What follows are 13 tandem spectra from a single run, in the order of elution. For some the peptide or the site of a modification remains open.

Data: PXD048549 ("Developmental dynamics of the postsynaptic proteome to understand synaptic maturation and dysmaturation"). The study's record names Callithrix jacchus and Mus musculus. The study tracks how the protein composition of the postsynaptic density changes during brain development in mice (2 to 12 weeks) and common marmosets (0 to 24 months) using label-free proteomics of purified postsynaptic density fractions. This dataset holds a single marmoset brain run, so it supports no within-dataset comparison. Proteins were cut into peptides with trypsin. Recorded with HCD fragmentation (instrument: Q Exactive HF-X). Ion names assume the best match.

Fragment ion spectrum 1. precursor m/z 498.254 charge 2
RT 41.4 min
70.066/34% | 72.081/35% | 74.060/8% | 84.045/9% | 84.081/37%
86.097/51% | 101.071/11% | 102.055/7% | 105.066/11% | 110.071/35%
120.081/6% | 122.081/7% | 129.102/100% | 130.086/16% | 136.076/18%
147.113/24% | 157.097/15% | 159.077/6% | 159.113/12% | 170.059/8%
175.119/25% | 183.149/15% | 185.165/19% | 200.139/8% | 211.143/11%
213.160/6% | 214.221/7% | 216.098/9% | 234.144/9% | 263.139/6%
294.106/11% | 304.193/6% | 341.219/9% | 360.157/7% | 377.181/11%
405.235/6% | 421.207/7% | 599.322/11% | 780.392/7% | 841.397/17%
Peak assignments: -
Top candidate: none found
Observed mass: 994.493 Da

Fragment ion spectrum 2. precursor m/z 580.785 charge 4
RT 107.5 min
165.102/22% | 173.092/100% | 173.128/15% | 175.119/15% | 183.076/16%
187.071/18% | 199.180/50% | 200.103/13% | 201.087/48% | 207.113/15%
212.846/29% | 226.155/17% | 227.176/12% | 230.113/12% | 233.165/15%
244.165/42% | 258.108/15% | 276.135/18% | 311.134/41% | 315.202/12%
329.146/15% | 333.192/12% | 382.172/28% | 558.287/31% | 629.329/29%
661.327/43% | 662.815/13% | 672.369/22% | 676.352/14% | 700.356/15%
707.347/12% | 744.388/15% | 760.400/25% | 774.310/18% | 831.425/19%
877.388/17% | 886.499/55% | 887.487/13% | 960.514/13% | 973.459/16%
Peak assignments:
ion	m/z
y2 +PK	244.165
y3 +A	315.202
y6 +GGE	558.287
y7 +A	629.329
y8 +A	700.356
y22^3	707.347
b2 +AE	201.087
y2-18	226.155
b2-18	183.076
a2	173.092
int AAG	200.103
int GEA	258.108
int EQA-18	311.134
int EQA	329.146
Top candidate: AEPPKAPEQEQAAPGPAAGGEAPK, carrying a sodium ion in place of a proton (+21.982 Da) at an undetermined site 40%
Observed mass: 2319.111 Da

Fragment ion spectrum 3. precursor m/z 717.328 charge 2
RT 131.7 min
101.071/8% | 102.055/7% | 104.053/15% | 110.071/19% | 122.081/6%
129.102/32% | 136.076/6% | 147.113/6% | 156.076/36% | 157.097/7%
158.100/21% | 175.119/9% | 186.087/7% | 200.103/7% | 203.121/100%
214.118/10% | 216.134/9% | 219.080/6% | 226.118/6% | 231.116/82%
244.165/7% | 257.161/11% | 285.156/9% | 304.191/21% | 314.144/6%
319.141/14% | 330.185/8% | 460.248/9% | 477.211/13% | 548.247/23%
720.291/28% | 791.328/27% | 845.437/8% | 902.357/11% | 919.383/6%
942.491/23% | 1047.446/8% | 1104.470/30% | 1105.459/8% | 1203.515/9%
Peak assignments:
ion	m/z
y1 +H	156.076
y2 +Y	319.141
y4 +GT	477.211
y5 +A	548.247
y7 +GD	720.291
y8 +A	791.328
y9 +Q	919.383
y11 +GA	1047.446
y12 +G	1104.470
b2 +MV	231.116
b3 +V	330.185
y9-17	902.357
a2	203.121
int VG-28	129.102
int VG	157.097
int GGA	186.087
int AQ	200.103
int VGG	214.118
int VGGA	285.156
int GGAQ	314.144
immonium Q	101.071
immonium M	104.053
immonium H	110.071
immonium Y	136.076
Top candidate: MVVGGAQAGDAGTYH 99%
Protein match: Immunoglobulin superfamily member 8 (IGSF8, A0A5F4WKF3) | Observed mass: 1432.641 Da | Specificity: one end was not made by the enzyme

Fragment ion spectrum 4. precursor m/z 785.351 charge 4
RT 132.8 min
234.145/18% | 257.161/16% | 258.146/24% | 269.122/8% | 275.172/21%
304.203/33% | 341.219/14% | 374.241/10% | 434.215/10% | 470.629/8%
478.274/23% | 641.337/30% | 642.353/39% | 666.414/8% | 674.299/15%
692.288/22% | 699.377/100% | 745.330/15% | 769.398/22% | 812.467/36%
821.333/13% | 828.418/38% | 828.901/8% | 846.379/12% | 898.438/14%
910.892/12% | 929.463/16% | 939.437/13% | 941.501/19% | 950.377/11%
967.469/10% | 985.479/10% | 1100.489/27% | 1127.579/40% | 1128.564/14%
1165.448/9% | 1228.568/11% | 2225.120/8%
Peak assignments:
ion	m/z
y2 +SK	234.145
y6	692.288
y7 +E	821.333
y8 +E	950.377
y11 +GSA	1165.448
y17^2	910.892
b2 +KE	258.146
b6	674.299
b7 +A	745.330
b8 +T	846.379
Top candidate: KETEDAATNQQTPDSIDKGSAEEPC[Carboxymethyl]AESK with an M+1 precursor 85%
Protein match: Neurabin-1 (PPP1R9A, A0A2R8M552) | Observed mass: 3137.375 Da (M+1 peak)

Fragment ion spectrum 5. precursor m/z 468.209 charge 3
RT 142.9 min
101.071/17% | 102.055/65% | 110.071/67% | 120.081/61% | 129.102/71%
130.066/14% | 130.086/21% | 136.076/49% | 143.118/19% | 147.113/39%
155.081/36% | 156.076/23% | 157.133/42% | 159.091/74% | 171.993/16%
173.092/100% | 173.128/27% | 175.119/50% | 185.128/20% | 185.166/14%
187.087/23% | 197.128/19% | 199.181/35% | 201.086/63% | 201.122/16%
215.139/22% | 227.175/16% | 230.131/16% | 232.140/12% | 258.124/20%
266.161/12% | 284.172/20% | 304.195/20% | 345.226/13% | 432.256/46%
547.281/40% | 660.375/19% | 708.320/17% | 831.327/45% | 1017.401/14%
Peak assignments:
ion	m/z
y1 +K	147.113
y2 +H	284.172
y6	831.327
y7 +W	1017.401
b2 +AE	201.086
y1-18	129.102
y1-17	130.086
y2-18	266.161
a2	173.092
immonium Q	101.071
immonium E	102.055
immonium H	110.071
immonium W	159.091
Top candidate: AELAWC[Carboxymethyl]QEEHK with an M+1 precursor 99%
Observed mass: 1401.605 Da (M+1 peak)

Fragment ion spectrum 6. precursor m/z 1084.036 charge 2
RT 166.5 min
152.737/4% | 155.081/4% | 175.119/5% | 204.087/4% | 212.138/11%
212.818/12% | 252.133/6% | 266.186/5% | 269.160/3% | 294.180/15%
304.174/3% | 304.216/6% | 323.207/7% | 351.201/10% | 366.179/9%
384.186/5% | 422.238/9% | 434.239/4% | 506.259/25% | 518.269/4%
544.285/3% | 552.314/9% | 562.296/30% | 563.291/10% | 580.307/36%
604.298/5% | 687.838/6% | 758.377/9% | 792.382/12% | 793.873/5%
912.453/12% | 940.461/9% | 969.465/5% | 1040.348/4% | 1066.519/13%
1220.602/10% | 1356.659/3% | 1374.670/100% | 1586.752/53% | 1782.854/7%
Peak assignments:
ion	m/z
y1 +R	175.119
y6	604.298
y8 +PG	758.377
y10 +PG	912.453
y11 +G	969.465
y12 +P	1066.519
y14 +PG	1220.602
y16 +PG	1374.670
y16^2	687.838
y18 +PD	1586.752
y18^2	793.873
y20 +PV	1782.854
y21^2 +P	940.461
b5	384.186
b7 +PV	580.307
b9 +PD	792.382
y16-18	1356.659
b5-18	366.179
b7-18	562.296
a7	552.314
int GP	155.081
int GPP	252.133
int PPV	294.180
int GPPV	351.201
int PPVPD	506.259
Top candidate: GTAGPPVPDPGPGPGPGPGPGSTSR with an M+1 precursor 90%
Protein match: Bassoon presynaptic cytomatrix protein (BSN, F6T4B8) | Observed mass: 2166.057 Da (M+1 peak)

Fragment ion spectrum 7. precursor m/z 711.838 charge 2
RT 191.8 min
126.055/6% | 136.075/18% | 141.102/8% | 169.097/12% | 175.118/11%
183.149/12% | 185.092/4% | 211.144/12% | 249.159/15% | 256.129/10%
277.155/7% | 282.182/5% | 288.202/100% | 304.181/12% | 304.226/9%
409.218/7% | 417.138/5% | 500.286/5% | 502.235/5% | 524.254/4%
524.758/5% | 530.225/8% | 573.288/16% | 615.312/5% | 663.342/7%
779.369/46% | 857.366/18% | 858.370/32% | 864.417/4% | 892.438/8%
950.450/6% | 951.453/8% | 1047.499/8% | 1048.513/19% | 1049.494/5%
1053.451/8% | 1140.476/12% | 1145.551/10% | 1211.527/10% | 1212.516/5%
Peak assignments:
ion	m/z
y1 +R	175.118
y3 +SF	409.218
y4 +D	524.254
y7 +PAS	779.369
y8 +L	892.438
y9 +C[Carboxymethyl]	1053.451
y11 +AS	1211.527
b2 +LP	211.144
b3 +A	282.182
b5 +SC[Carboxymethyl]	530.225
a2	183.149
a5	502.235
int PAS	256.129
Top candidate: LPASC[Carboxymethyl]LPASDSFR with an M+1 precursor 99%
Observed mass: 1421.661 Da (M+1 peak)

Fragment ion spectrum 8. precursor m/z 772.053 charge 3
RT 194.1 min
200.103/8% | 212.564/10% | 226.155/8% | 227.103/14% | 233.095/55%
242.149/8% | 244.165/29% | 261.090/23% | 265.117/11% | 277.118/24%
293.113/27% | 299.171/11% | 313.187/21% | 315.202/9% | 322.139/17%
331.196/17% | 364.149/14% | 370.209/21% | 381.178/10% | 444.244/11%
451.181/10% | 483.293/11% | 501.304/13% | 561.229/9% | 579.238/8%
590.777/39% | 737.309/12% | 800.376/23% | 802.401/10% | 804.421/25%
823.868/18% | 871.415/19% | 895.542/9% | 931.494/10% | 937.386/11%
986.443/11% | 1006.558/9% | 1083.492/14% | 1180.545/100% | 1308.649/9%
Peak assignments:
ion	m/z
y2 +PK	244.165
y3 +A	315.202
y4 +E	444.244
y8	800.376
y9 +A	871.415
y10 +D	986.443
y11 +P	1083.492
y12 +P	1180.545
y12^2	590.777
y13 +K	1308.649
b3 +SAY	322.139
b4 +E	451.181
b6 +AG	579.238
y2-18	226.155
y16-17^2	802.401
b6-18	561.229
int QA	200.103
int IQ	242.149
int YE-28	265.117
int YE	293.113
int GIQ	299.171
int IQA	313.187
int AYE	364.149
int AGIQ	370.209
int PPDA	381.178
Top candidate: SAYEAGIQALKPPDAPGSDEAPK with an M+2 precursor 99%
Protein match: Neurabin-2 (PPP1R9B, U3FE03) | Observed mass: 2313.137 Da (M+2 peak)

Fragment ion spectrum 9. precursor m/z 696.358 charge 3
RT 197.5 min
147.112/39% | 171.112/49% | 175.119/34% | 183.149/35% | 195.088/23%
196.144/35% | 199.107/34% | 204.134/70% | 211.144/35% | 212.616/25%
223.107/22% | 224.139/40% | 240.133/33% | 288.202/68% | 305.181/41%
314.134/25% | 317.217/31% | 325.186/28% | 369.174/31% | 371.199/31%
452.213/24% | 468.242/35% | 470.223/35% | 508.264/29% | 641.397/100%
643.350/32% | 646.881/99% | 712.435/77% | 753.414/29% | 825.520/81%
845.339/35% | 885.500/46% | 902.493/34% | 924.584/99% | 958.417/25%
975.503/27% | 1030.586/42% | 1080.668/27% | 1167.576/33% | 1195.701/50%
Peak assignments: -
Top candidate: none found
Observed mass: 2086.052 Da

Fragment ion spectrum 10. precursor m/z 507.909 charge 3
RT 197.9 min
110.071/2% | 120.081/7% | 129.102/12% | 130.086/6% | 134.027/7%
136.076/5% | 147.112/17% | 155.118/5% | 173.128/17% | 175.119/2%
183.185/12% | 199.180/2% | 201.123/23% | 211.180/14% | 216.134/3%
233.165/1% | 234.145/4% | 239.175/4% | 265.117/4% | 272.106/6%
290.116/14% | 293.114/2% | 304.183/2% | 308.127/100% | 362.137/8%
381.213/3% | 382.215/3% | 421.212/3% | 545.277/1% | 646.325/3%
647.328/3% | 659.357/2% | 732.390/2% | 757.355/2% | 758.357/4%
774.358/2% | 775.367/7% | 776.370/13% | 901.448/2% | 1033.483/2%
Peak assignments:
ion	m/z
y1 +R	175.119
y5	659.357
y9	1033.483
b2 +EY	293.114
y7-18	901.448
a2	265.117
immonium H	110.071
immonium F	120.081
immonium Y	136.076
Top candidate: EYVPGGEMFSHLR 40%
Observed mass: 1520.705 Da

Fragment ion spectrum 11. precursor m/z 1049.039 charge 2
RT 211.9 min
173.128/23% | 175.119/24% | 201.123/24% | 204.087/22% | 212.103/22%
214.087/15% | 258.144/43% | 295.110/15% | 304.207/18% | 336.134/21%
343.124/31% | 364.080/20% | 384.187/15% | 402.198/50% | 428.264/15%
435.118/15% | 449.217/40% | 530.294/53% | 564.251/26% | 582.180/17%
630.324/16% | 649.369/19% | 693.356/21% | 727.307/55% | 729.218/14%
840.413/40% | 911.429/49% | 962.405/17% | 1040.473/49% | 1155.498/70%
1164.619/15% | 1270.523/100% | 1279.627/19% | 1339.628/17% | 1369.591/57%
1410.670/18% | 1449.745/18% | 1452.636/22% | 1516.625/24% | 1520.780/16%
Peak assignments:
ion	m/z
y4	402.198
y5 +K	530.294
y6 +Y	693.356
y7 +F	840.413
y10 +NPI	1164.619
y11 +D	1279.627
y13 +AV	1449.745
y14 +A	1520.780
b2 +SL	201.123
b3 +G	258.144
y4-18	384.187
b7-18	630.324
a2	173.128
int PIFYK	649.369
Top candidate: SLGVGYAAVDNPIFYKPNTA 99%
Observed mass: 2096.063 Da | Specificity: one end was not made by the enzyme

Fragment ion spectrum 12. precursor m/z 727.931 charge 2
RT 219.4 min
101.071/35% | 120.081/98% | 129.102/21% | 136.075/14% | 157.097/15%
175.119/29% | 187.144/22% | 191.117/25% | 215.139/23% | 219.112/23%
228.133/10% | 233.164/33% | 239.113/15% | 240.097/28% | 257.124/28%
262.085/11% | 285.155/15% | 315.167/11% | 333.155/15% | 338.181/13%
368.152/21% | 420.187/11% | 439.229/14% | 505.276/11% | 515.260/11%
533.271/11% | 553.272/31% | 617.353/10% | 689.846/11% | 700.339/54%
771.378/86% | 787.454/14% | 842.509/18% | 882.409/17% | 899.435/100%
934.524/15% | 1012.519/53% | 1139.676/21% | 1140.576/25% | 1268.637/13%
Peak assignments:
ion	m/z
y1 +R	175.119
y7	842.509
y10 +PSI	1139.676
b2 +TL	215.139
a2	187.144
immonium Q	101.071
Top candidate: TLTPSILAELQLR 55%; or TLTNTPRVQRLR 10%
Observed mass: 1453.847 Da

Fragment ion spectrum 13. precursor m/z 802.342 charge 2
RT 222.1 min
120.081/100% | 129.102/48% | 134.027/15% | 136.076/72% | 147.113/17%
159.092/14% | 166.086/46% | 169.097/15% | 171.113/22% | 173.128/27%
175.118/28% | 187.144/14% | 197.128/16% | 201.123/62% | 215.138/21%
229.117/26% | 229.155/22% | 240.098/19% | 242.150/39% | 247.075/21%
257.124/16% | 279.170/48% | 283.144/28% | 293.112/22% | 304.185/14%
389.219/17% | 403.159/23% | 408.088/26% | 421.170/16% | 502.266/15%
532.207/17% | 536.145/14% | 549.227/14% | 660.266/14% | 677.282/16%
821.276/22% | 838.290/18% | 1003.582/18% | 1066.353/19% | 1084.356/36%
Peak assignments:
ion	m/z
y1 +F	166.086
y2 +L	279.170
b2 +QQ	257.124
b4 +YE	549.227
b5 +Q	677.282
b6 +C[Carboxymethyl]	838.290
b8 +MD	1084.356
y3-18	389.219
b2-17	240.098
b3-17	403.159
b4-17	532.207
b5-17	660.266
b6-17	821.276
b8-18	1066.353
int DL-28	201.123
int DL	229.117
int LQ	242.150
int MD	247.075
int YE	293.112
int C[Carboxymethyl]MD	408.088
int QYE	421.170
int QC[Carboxymethyl]MD	536.145
immonium F	120.081
immonium Y	136.076
Top candidate: QQYEQC[Carboxymethyl]MDLQLF 99%
Observed mass: 1602.669 Da | Specificity: one end was not made by the enzyme